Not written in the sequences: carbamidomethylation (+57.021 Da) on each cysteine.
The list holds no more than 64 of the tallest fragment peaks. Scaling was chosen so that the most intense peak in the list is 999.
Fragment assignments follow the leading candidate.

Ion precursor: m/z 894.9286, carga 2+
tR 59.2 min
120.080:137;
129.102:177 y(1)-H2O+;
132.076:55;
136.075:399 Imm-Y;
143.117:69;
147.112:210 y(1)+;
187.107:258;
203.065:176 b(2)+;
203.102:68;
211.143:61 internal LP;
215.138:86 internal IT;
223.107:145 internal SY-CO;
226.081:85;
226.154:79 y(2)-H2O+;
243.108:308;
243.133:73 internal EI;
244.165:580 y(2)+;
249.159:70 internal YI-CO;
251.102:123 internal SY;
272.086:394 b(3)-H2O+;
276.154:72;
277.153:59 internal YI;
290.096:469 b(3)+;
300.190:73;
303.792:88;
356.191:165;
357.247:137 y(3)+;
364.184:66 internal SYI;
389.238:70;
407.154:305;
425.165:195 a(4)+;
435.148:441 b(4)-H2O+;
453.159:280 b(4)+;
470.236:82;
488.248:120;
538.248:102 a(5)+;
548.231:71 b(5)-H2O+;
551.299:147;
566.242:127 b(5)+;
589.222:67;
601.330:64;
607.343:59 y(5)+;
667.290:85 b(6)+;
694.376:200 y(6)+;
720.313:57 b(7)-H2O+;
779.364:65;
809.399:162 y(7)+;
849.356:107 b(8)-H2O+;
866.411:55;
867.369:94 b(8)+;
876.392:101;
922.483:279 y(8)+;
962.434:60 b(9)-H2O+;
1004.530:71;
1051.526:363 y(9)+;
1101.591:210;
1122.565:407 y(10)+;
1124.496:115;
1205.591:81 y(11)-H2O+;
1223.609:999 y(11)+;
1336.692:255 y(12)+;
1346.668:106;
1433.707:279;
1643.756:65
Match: SDSYITAEIDSSYLPK
Probability correct: 99%
PTMs: none
Mass error: -2.2 ppm
Matched intensity: 70%
Bonds covered: 13 of 15
Protein match: Scavenger receptor cysteine-rich type 1 protein M130-like (LOC116306028, A0A6P8IWY9)
Residues: 1422-1437

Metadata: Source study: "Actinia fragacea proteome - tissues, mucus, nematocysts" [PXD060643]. Organism(s): Actinia fragacea. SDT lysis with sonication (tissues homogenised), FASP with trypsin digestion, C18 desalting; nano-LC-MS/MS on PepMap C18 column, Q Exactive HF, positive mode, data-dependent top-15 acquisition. Experimental condition: extract: SDT buffer protein extract, trypsin digest. Proteins were proteolysed with trypsin. Acquisition details: instrument Q Exactive HF, fragmentation HCD.